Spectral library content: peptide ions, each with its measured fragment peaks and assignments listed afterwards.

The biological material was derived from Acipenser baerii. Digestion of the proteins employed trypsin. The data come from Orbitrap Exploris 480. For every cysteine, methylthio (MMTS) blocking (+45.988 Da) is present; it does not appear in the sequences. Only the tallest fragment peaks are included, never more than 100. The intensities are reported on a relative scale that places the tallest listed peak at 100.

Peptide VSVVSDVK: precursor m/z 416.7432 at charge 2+
BEGIN PEAKS
101.071 , 8
102.051 , 3
106.219 , 6
110.071 , 46
114.091 , 3
116.071 , 4
129.101 , 29 = y1-H2O
130.083 , 15
136.076 , 11
143.082 , 6
147.113 , 42 = y1
151.449 , 3
157.134 , 6
159.111 , 66 = a2
161.091 , 3
167.092 , 4
169.097 , 15 = b2-H2O
171.142 , 14
173.111 , 17
175.119 , 21
183.112 , 4
187.108 , 50 = b2
197.129 , 18
199.173 , 42
201.082 , 4
203.086 , 4
209.313 , 3
215.141 , 7
227.176 , 13
239.113 , 3
243.135 , 8
246.181 , 48 = y2
258.146 , 8
259.645 , 4
268.166 , 19 = b3-H2O
276.157 , 9
281.180 , 14
284.126 , 6 = internal VSD-H2O
286.176 , 11 = b3
302.135 , 18 = internal VSD
328.957 , 6
345.988 , 25
356.072 , 4
361.210 , 9 = y3
373.224 , 13
382.187 , 7
389.240 , 5
401.199 , 18
409.219 , 11
424.916 , 5
428.199 , 5
442.434 , 4
448.242 , 43 = y4
452.213 , 4
464.249 , 10
470.224 , 10
488.234 , 8
518.286 , 7
535.285 , 15
547.311 , 57 = y5
588.313 , 5
606.320 , 77
631.362 , 8
646.378 , 54 = y6
655.413 , 10
687.387 , 26
719.410 , 22
733.411 , 100 = y7
END PEAKS
Confidence: 0.99

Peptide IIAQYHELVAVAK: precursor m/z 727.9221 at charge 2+
BEGIN PEAKS
101.071 , 34 = Imm-Q
103.999 , 8
110.071 , 26 = Imm-H
120.081 , 12
129.097 , 89
130.083 , 35
136.076 , 31 = Imm-Y
147.113 , 87 = y1
159.085 , 30
171.113 , 11 = internal VA
175.119 , 19
187.071 , 15
199.178 , 100 = a2
218.150 , 76 = y2
227.175 , 73 = b2
245.078 , 10
264.271 , 10
289.162 , 12
292.130 , 14 = internal QY
298.211 , 18 = b3
313.188 , 11 = internal IAQ
317.220 , 29 = y3
333.192 , 23
344.146 , 13
366.179 , 10
388.253 , 16 = y4
413.234 , 9
426.274 , 13 = b4
433.758 , 19 = y8²⁺
487.325 , 11 = y5
570.816 , 24 = y10-NH3²⁺
591.786 , 39
600.413 , 19 = y6
664.289 , 23
671.370 , 24 = y12²⁺
681.299 , 21
700.327 , 13
713.373 , 12
730.884 , 13
742.350 , 30
787.423 , 17
826.390 , 22
841.416 , 46
855.438 , 53 = b7
866.515 , 65 = y8
912.460 , 39
939.479 , 32
968.533 , 26 = b8
978.515 , 19
1029.571 , 60 = y9
1054.476 , 24
1067.595 , 35 = b9
1138.630 , 73 = b10
1228.659 , 93
1228.670 , 53 = y11
1237.695 , 23 = b11
1437.665 , 29
1454.735 , 100
1478.770 , 35
END PEAKS
Confidence: 0.99

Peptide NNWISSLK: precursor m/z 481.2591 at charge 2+
BEGIN PEAKS
102.073 , 6
104.053 , 9
110.071 , 6
115.087 , 3
120.081 , 11
123.117 , 4
130.076 , 35
136.075 , 14
142.061 , 5
147.113 , 33 = y1
159.090 , 33 = Imm-W
166.085 , 2
170.058 , 7
173.128 , 8
175.118 , 11
184.071 , 24
195.040 , 16
198.128 , 5
201.110 , 13
203.122 , 5
212.066 , 31 = b2-NH3
215.117 , 10
229.093 , 35 = b2
243.096 , 4
253.166 , 3
260.197 , 11 = y2
294.086 , 4
300.167 , 6
311.114 , 12
339.111 , 7
347.230 , 17 = y3
353.120 , 4
357.141 , 3
370.152 , 4
381.121 , 15
398.173 , 18
415.174 , 15 = b3
434.262 , 86 = y4
455.724 , 5
456.221 , 6
466.211 , 6
475.163 , 5
506.311 , 7
547.345 , 100 = y5
608.261 , 9
705.319 , 13
716.399 , 11 = y6-NH3
719.422 , 12
733.423 , 81 = y6
813.415 , 17
830.444 , 13 = y7-NH3
840.426 , 13
857.450 , 13
927.458 , 30
944.487 , 20
END PEAKS
Confidence: 0.99